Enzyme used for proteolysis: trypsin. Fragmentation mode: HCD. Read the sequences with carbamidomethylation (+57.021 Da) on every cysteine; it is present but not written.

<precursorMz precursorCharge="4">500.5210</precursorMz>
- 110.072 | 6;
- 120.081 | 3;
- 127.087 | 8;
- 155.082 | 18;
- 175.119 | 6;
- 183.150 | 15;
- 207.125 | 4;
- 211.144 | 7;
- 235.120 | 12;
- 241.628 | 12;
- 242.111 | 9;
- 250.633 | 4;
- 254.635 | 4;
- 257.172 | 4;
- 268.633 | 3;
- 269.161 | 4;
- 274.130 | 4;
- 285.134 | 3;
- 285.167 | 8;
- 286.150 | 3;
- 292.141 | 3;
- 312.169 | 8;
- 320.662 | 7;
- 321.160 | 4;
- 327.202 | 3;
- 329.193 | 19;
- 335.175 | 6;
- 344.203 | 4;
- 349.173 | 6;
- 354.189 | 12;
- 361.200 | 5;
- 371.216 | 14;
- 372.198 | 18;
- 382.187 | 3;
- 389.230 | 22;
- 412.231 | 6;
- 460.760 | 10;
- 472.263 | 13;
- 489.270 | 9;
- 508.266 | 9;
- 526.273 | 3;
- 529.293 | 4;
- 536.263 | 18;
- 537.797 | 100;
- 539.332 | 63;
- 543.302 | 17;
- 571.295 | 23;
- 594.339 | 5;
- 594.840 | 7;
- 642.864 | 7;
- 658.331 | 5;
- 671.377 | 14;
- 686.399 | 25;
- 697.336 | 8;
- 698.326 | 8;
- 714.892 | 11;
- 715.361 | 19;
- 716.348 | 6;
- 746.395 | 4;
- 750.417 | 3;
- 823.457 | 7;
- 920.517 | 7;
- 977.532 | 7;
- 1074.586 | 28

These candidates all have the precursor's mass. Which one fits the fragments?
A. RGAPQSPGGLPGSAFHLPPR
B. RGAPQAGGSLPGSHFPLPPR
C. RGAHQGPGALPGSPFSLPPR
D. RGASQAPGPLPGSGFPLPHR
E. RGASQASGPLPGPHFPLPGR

Best fit: E

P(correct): 99%
Explained peaks: 175.119 is y1, 329.193 is y3, 539.332 is y5, 686.399 is y6, 823.457 is y7, 412.231 is y7(2+), 920.517 is y8, 460.760 is y8(2+), 977.532 is y9, 489.270 is y9(2+), 1074.586 is y10, 537.797 is y10(2+), 594.339 is y11(2+), 642.864 is y12(2+), 671.377 is y13(2+), 714.892 is y14(2+), 750.417 is y15(2+), 543.302 is y16(3+), 285.167 is b3, 372.198 is b4, 250.633 is b5(2+), 571.295 is b6, 286.150 is b6(2+), 658.331 is b7, 312.169 is y3-NH3, 354.189 is b4-H2O, 241.628 is b5-H2O(2+), 320.662 is b7-H2O(2+), 697.336 is b8-H2O, 698.326 is b8-NH3, 349.173 is b8-H2O(2+), 257.172 is a3, 344.203 is a4, 127.087 is internal GP-CO, 155.082 is internal GP, 183.150 is internal PL-CO, 207.125 is internal PH-CO, 211.144 is internal PL, 235.120 is internal PH, 242.111 is internal SGP, 285.134 is internal HF, 292.141 is internal GPH, 382.187 is internal PHF, 536.263 is internal PGPHF, 110.072 is H immonium, 120.081 is F immonium, 594.840 is y11(2+) M+1